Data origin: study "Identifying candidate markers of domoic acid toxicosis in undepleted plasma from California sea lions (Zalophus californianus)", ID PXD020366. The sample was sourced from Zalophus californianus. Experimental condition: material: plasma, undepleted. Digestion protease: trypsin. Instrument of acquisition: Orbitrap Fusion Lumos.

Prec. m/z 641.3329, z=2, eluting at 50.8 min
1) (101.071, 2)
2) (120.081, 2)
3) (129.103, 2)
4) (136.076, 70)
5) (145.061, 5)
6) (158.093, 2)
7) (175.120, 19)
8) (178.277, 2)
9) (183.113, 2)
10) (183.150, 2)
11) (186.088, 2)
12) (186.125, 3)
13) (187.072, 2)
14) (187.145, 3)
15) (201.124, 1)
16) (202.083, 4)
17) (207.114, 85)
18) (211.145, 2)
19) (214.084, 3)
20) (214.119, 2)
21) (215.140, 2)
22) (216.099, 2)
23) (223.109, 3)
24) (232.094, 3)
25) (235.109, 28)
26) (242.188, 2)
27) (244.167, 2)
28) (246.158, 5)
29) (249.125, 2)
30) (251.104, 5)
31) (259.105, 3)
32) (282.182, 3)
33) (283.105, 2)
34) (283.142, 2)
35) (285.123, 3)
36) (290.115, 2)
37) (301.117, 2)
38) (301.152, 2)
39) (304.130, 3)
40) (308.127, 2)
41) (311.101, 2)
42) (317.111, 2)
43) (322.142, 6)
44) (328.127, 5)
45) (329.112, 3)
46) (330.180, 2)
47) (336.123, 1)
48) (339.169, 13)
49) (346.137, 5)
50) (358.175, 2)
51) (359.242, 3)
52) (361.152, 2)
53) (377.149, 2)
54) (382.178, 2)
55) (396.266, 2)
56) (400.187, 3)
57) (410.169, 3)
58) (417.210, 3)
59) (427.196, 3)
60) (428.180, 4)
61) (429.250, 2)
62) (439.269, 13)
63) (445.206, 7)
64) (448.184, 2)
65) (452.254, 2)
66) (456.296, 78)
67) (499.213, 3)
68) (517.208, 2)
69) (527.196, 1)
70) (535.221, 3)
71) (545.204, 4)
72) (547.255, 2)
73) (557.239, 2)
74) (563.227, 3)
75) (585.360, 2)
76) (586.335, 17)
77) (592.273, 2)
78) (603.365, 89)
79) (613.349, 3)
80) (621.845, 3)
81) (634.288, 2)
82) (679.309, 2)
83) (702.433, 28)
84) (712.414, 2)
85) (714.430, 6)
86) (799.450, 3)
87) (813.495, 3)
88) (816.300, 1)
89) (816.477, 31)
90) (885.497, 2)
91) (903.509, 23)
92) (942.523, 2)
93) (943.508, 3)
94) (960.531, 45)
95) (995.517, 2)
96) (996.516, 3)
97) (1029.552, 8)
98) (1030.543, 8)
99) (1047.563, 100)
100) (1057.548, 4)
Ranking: {"AYSGSNVFPLAR": "99%"}
Calculated monoisotopic mass: 1280.6513 Da; Error: -0.1 ppm; Bonds covered: 10 of 11; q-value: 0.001; Protein: Pregnancy zone protein-like isoform X1 (LOC113922136, A0A6J2D000); Taxon: Zalophus californianus; Neutral mass: 1280.651 Da; Termini: one end was not made by the enzyme; Order taken from the database: A1-Y2
Annotation: 120.081 is Imm-F, 136.076 is Imm-Y, 145.061 is internal SG, 158.093 is y1-NH3+, 175.120 is y1+, 183.150 is internal PL-CO, 186.125 is internal NV-CO, 202.083 is internal SN, 207.114 is a2+, 211.145 is internal PL, 214.084 is internal SGS-H2O, 214.119 is internal NV, 223.109 is internal YS-CO, 232.094 is internal SGS, 235.109 is b2+, 246.158 is y2+, 251.104 is internal YS, 259.105 is internal GSN, 282.182 is internal PLA, 283.142 is internal SNV-H2O, 290.115 is internal YSG-H2O, 301.152 is internal SNV, 304.130 is b3-H2O+, 308.127 is internal YSG, 322.142 is b3+, 346.137 is internal SGSN, 358.175 is internal GSNV, 359.242 is y3+, 361.152 is b4-H2O+, 429.250 is internal FPLA, 439.269 is y4-NH3+, 448.184 is b5-H2O+, 452.254 is y8++, 456.296 is y4+, 586.335 is y5-NH3+, 603.365 is y5+, 679.309 is b7+, 702.433 is y6+, 799.450 is y7-NH3+, 816.477 is y7+, 885.497 is y8-H2O+, 903.509 is y8+, 942.523 is y9-H2O+, 943.508 is y9-NH3+, 960.531 is y9+, 1029.552 is y10-H2O+, 1030.543 is y10-NH3+, 1047.563 is y10+